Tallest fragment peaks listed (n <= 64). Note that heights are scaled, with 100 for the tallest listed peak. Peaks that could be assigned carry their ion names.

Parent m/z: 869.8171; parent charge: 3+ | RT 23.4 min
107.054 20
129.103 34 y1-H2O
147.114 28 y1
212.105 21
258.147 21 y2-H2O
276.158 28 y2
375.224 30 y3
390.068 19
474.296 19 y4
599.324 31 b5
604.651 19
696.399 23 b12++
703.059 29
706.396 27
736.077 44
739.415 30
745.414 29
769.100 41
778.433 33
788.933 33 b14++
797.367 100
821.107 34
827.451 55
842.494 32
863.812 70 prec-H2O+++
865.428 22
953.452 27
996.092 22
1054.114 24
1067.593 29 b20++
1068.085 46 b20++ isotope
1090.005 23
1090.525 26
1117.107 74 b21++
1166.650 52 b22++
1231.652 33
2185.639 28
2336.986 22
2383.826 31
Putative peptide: RALEEPLRQIANNAGKEGSVVVEK
Conf.: 0.90
Modified residues: none | Molecular formula: C111H191N35O37 | Error: +5.9 ppm | Explained intensity: 40% | Backbone bonds with an ion: 7 of 23 | Neutral mass: 2606.429 Da

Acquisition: Species: Acididesulfobacillus acetoxydans. Recorded for this sample: strain: DSM 29876; material: cells; medium: anoxic basal medium with glycerol and yeast extract; time: mid-exponential phase; treatment: nitrate as electron acceptor (20 mM nitrate). Proteins were cut into peptides with trypsin. The spectra come from Orbitrap Exploris 480, and fragmentation was by HCD.